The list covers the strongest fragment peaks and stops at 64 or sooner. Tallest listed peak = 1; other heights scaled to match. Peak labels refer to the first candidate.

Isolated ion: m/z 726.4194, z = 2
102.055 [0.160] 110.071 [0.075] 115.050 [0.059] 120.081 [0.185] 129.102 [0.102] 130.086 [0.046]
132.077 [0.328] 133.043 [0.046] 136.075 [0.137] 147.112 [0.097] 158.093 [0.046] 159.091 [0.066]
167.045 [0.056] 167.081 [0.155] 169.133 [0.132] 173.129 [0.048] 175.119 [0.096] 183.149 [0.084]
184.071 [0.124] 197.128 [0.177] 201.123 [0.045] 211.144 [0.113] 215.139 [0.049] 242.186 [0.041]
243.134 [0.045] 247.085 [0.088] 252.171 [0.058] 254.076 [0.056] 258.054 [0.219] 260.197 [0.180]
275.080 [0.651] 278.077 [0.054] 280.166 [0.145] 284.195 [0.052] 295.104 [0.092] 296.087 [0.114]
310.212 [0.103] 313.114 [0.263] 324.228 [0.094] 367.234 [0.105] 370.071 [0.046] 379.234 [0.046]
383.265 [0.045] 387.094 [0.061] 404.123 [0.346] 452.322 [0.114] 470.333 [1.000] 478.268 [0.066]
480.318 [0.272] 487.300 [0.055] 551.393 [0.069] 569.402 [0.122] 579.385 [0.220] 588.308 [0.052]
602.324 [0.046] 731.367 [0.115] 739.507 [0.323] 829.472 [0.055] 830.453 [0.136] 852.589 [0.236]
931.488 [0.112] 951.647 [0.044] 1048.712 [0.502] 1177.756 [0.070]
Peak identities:
470.333	y4
275.080	b2
1048.712	y10
404.123	b3
739.507	y7
480.318	int PVIGL
852.589	y8
579.385	int PVIGLV
258.054	b2-NH3
260.197	y2
197.128	int PV
102.055	immonium E
169.133	int PV-CO
569.402	y5
452.322	y4-H2O
211.144	int PI
367.234	int PVIG
310.212	int PVI
129.102	y1-H2O
147.112	y1
324.228	int PIL
247.085	a2
183.149	int PI-CO
1177.756	y11
387.094	b3-NH3
284.195	int IGL
133.043	immonium C(cam)
130.086	y1-NH3
383.265	int VIGL
242.186	y2-H2O
Potential peptides:
* NC(cam)EPVIGLVPILK 0.99
Mods: carbamidomethylation on C2; Chemical formula: C66H114N16O18S; Theoretical neutral mass: 1450.8218 Da; Precursor mass error: +1.7 ppm; Share of listed intensity explained: 65%; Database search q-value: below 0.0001; Protein match: Small ribosomal subunit protein uS7m (Mrps7, Q80X85); Organism: Mus musculus; Precursor neutral mass: 1450.824 Da

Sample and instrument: This one is from Mus musculus. Conditions of this sample: genotype: wild type. The digesting enzyme was trypsin. Mass spectrometer Q Exactive Plus, fragmentation HCD.